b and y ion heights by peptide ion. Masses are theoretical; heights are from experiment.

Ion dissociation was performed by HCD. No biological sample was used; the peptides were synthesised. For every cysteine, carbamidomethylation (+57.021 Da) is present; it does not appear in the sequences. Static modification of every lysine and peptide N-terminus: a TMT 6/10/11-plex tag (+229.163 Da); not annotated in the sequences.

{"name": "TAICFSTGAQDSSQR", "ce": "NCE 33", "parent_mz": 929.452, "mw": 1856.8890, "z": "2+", "mz_values": [175.119,303.178,331.218,390.210,402.255,477.242,515.339,592.269,675.370,720.327,791.364,822.438,848.386,909.470,949.433,1010.518,1036.465,1067.539,1138.576,1183.534,1266.635,1343.564,1381.662,1456.649,1527.686,1683.785], "intensity_values": [27,3,37,6,55,100,42,8,23,4,3,18,14,14,11,7,18,6,10,14,4,22,18,9,9,5], "annotation": ["y1+","y2+","b1+","y3+","b2+","y4+","b3+","y5+","b4+","y6+","y7+","b5+","y8+","b6+","y9+","b7+","y10+","b8+","b9+","y11+","b10+","y12+","b11+","y13+","y14+","b14+"]}

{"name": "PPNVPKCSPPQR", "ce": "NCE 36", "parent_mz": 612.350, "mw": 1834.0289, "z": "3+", "mz_values": [175.119,327.223,400.230,497.283,538.319,546.352,584.315,599.832,626.368,637.387,649.366,669.884,706.388,744.346,754.914,830.966,1101.604,1198.656,1508.821], "intensity_values": [100,5,8,40,62,20,21,73,30,38,15,82,10,14,84,54,7,56,24], "annotation": ["y1+","b1+","y3+","y4+","b3+","b6++","y5+","y8++","b7++","b4+","y9++","b8++","y10++","y6+","y11++","b11++","y7+","y8+","y11+"]}

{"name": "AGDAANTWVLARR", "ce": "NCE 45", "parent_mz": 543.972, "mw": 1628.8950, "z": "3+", "mz_values": [175.119,201.632,301.207,307.708,331.220,358.229,400.748,402.257,451.272,473.256,508.293,515.341,543.812,544.293,579.331,615.330,665.355,728.399,729.373,800.489,830.421,901.537], "intensity_values": [85,1,12,3,2,6,3,6,1,100,2,9,2,69,5,45,1,3,36,4,11,1], "annotation": ["y1+","y3++","b1+","y5++","y2+","b2+","y6++","y3+","y7++","b3+","y8++","y4+","y9++","b4+","y10++","b5+","y12++","b12++","b6+","y6+","b7+","y7+"]}

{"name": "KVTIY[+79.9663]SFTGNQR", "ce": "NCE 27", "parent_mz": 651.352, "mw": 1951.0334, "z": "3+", "mz_values": [175.119,294.218,303.178,343.752,394.276,450.818,474.242,572.333,575.290,583.255,587.428,615.849,633.779,689.383,722.358,739.907,768.417,809.390,825.439,889.468,1052.420,1165.504,1266.551,1365.620], "intensity_values": [24,21,8,100,68,48,17,26,14,6,4,15,6,19,6,11,7,11,14,16,11,15,20,3], "annotation": ["y1+","b1++","y2+","b2++","b3++","b4++","y4+","b5++","y5+","y9++","b1+","b6++","y10++","b7++","y6+","b8++","b9++","y7+","b10++","b11++","y8+","y9+","y10+","y11+"]}

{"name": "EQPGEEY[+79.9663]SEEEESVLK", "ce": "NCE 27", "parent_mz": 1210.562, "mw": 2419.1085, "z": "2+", "mz_values": [359.213,376.276,487.271,489.360,584.324,588.428,641.346,675.460,770.388,804.503,899.431,933.545,967.430,1031.459,1062.588,1142.460,1191.631,1358.535,1487.578,1521.692,1650.735,1745.663,1933.852], "intensity_values": [36,49,100,27,2,5,3,18,12,8,8,8,9,2,6,4,3,3,5,2,3,4,13], "annotation": ["b1+","y1+","b2+","y2+","b3+","y3+","b4+","y4+","b5+","y5+","b6+","y6+","y14++","y15++","y7+","b7+","y8+","b9+","b10+","y10+","y11+","b12+","y14+"]}

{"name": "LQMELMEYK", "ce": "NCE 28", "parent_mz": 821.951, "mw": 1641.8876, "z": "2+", "mz_values": [343.254,376.276,471.313,539.339,602.353,668.382,731.396,799.422,844.480,912.506,975.520,1041.549,1104.563,1172.589,1300.648], "intensity_values": [100,66,69,92,28,40,71,58,50,45,30,25,50,33,39], "annotation": ["b1+","y1+","b2+","y2+","b3+","y3+","b4+","y4+","b5+","y5+","b6+","y6+","b7+","y7+","y8+"]}

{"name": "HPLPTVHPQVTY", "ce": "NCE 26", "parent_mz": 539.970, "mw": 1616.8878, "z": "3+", "mz_values": [182.081,184.118,232.645,283.129,289.187,367.229,388.237,464.282,506.301,521.272,554.827,577.366,607.309,618.856,668.390,718.914,843.436,874.535,944.484,1011.594,1041.536], "intensity_values": [51,2,7,34,27,68,2,7,15,17,5,78,15,41,68,61,7,15,7,22,100], "annotation": ["y1+","b1++","b2++","y2+","b3++","b1+","b5++","b2+","b7++","y9++","b8++","b3+","y5+","b9++","b10++","b11++","y7+","b6+","y8+","b7+","y9+"]}

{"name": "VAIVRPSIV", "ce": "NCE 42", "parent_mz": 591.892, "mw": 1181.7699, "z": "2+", "mz_values": [118.086,231.170,318.202,329.239,384.768,400.276,415.255,433.295,476.811,513.360,533.353,571.356,612.428,670.425,768.529,783.509,854.546,952.614], "intensity_values": [3,17,2,47,33,57,27,5,14,100,8,10,42,10,3,12,55,2], "annotation": ["y1+","y2+","y3+","b1+","b5++","b2+","y4+","b6++","b7++","b3+","b8++","y5+","b4+","y6+","b5+","y7+","y8+","b7+"]}

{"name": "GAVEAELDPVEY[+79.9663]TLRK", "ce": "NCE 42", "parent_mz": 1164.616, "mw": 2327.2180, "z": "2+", "mz_values": [287.192,358.229,376.276,457.297,532.377,586.340,645.461,657.377,657.855,746.509,786.419,899.504,989.538,1014.531,1210.652,1314.702], "intensity_values": [40,100,64,54,9,86,9,33,9,5,47,11,5,71,3,41], "annotation": ["b1+","b2+","y1+","b3+","y2+","b4+","y3+","b5+","y8++","y4+","b6+","b7+","y5+","b8+","b10+","y8+"]}

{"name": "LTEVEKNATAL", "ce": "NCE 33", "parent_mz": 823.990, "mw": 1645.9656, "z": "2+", "mz_values": [343.254,444.302,573.345,579.860,636.882,672.413,722.924,758.443,801.456,846.525,975.567,1074.636,1203.678,1304.726], "intensity_values": [48,15,34,24,56,81,100,93,24,20,18,15,12,31], "annotation": ["b1+","b2+","b3+","b6++","b7++","b4+","b9++","b10++","b5+","y6+","y7+","y8+","y9+","y10+"]}

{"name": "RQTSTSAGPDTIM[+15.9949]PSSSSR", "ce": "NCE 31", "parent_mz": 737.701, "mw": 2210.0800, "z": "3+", "mz_values": [175.119,257.669,262.151,308.192,310.654,349.183,351.708,384.171,386.271,402.232,436.215,440.713,445.748,481.267,509.778,523.247,558.304,597.277,615.817,620.300,625.788,661.306,666.341,722.883,767.335,796.401,803.457,880.419,888.443,890.489,931.959,961.526,975.475,981.467,1018.548,1018.991,1096.494,1193.547,1230.628,1250.568,1321.605,1331.675,1408.637,1444.759,1591.795], "intensity_values": [6,1,2,2,8,2,2,6,1,3,4,2,11,16,28,4,4,14,100,73,8,2,46,43,35,43,2,10,2,5,1,14,1,22,21,2,5,7,5,6,2,5,1,4,2], "annotation": ["y1+","b2++","y2+","b3++","y6++","y3+","b4++","y7++","b1+","b5++","y4+","y8++","b6++","b7++","b8++","y5+","b9++","y11++","b10++","y6+","y12++","y13++","b11++","b12++","y7+","b13++","b5+","y8+","b15++","b6+","b16++","b7+","b17++","y9+","b8+","b18++","y10+","y11+","b10+","y12+","y13+","b11+","y14+","b12+","b13+"]}